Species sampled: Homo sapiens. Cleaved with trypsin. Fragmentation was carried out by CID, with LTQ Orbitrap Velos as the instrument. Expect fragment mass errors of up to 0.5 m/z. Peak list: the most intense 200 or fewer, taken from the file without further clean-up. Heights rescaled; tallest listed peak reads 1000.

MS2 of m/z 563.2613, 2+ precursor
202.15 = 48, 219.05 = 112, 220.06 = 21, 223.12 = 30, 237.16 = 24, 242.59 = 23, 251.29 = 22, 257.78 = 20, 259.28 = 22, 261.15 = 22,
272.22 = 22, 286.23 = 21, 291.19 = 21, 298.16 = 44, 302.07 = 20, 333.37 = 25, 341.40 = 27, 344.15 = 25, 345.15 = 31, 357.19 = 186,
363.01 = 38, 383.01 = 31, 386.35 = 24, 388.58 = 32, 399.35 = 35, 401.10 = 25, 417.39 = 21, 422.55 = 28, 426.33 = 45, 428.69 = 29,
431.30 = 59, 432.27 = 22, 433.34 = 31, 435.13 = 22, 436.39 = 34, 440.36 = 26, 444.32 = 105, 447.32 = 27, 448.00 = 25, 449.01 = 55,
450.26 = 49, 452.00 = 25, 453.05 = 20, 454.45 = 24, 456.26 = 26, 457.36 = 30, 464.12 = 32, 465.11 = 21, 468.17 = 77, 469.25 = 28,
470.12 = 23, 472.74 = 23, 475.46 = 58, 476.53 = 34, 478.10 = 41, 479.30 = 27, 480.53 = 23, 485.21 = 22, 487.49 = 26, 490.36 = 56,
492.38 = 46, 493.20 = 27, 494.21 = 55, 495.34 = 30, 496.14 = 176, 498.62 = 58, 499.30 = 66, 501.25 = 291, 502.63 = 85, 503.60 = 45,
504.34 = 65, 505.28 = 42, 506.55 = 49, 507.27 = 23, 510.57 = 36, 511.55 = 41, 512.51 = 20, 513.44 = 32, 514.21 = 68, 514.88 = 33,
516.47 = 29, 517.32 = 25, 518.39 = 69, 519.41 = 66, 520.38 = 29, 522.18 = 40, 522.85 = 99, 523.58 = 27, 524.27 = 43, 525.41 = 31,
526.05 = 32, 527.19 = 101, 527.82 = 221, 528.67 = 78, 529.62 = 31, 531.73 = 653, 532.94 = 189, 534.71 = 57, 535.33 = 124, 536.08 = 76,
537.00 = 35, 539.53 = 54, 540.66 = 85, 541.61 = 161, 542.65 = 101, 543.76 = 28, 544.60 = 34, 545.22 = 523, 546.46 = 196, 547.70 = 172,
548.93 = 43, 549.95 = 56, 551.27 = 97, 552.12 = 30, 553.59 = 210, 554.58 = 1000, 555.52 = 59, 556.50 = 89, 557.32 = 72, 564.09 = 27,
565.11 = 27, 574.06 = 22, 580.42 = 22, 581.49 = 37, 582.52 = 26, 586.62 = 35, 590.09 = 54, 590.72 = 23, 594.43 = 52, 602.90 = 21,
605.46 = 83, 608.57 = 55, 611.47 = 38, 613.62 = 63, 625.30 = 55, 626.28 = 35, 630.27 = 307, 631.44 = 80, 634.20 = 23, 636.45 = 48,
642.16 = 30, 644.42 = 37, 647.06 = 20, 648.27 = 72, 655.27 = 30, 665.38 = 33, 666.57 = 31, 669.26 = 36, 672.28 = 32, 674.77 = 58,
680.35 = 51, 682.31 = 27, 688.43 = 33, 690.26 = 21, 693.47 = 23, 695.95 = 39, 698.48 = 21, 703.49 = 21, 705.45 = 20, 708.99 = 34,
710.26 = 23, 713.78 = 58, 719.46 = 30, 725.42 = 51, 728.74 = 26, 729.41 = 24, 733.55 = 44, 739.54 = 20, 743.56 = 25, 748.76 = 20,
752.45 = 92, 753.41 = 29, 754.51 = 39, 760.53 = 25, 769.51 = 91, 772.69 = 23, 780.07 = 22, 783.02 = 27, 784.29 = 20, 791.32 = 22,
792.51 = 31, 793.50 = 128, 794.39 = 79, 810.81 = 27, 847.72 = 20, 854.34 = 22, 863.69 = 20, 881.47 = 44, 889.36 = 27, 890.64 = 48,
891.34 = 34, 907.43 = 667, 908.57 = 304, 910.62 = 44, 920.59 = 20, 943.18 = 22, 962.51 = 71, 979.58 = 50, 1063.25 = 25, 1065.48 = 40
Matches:
1. AM[Oxidation]NYEGSPIK (high, 99%)
PTMs: oxidation on M2; Elemental formula: C48H76N12O17S; Share of listed intensity explained: 30%; Backbone bonds with an ion: 7 of 9; Protein match: Nucleophosmin (NPM1, P06748); Position in protein: 64-73; Specificity: one end was not made by the enzyme
Interpreted peaks:
| m/z | ion |
|---|---|
| 219.05 | b2 |
| 357.19 | y3 |
| 444.32 | y4 |
| 478.10 | b4-H2O |
| 496.14 | b4 |
| 501.25 | y5 |
| 527.82 | y9++ |
| 554.58 | p-H2O++ |
| 625.30 | b5 |
| 630.27 | y6 |
| 631.44 | y6 M+1 |
| 682.31 | b6 |
| 793.50 | y7 |
| 794.39 | y7 M+1 |
| 907.43 | y8 |
| 908.57 | y8 M+1 |